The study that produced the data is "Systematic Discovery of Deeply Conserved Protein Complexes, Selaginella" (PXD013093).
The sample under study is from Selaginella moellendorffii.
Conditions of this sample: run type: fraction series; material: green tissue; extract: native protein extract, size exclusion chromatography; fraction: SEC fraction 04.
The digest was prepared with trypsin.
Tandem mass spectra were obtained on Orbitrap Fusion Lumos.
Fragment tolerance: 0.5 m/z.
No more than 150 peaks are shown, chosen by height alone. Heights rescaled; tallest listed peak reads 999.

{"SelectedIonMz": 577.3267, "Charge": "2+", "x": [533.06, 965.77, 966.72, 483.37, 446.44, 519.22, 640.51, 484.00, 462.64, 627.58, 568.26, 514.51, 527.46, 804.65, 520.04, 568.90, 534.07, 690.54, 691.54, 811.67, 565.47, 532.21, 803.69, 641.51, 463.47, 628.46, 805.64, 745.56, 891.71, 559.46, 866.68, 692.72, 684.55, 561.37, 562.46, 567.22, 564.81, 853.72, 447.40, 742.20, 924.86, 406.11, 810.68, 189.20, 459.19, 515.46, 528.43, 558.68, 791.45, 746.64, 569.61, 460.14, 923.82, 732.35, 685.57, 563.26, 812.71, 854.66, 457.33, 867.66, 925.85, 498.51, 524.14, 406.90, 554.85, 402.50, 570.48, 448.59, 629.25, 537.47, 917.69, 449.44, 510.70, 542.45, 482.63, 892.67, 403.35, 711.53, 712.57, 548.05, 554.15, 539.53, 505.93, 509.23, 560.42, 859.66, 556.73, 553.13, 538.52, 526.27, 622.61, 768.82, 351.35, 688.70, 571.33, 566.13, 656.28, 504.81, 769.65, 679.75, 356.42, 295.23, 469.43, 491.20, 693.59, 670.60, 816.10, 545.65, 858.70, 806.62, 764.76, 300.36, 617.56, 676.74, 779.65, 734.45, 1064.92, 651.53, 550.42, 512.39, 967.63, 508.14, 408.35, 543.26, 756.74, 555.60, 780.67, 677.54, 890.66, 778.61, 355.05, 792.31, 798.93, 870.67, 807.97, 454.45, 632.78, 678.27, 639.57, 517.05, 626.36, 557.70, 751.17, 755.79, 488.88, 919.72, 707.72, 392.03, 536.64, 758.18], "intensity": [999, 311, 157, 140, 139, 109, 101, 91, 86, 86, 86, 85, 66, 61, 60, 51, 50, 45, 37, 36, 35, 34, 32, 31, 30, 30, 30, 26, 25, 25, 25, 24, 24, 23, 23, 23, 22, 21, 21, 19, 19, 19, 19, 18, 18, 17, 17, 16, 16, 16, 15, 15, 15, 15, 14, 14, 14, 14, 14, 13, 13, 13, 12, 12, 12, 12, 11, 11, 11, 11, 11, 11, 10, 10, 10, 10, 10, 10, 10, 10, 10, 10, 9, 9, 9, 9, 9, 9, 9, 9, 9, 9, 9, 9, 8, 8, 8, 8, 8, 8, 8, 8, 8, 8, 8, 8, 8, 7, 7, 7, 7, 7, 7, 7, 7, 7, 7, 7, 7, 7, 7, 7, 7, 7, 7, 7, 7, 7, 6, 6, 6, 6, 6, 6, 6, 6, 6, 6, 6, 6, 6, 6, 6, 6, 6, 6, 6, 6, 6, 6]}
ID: SPGTAILPEVVA
Match probability: 90%
Mods: none
Elemental formula: C52H88N12O17
Calculated mass: 1152.6390 Da
Error: -0.2 ppm
Share of listed intensity explained: 25%
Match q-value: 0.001
Species: Selaginella moellendorffii
Precursor neutral mass: 1152.639 Da
Order taken from the database: S1-T4, A5-I6, P8-E9, V11-A12
Assignments: 514.51 [y5], 515.46 [y5 13C], 527.46 [b6], 528.43 [b6 13C], 568.26 [precursor-18^2+], 627.58 [y6], 628.46 [y6 13C], 640.51 [b7], 641.51 [b7 13C], 811.67 [y8], 812.71 [y8 13C], 866.68 [b9], 867.66 [b9 13C], 965.77 [b10], 966.72 [b10 13C]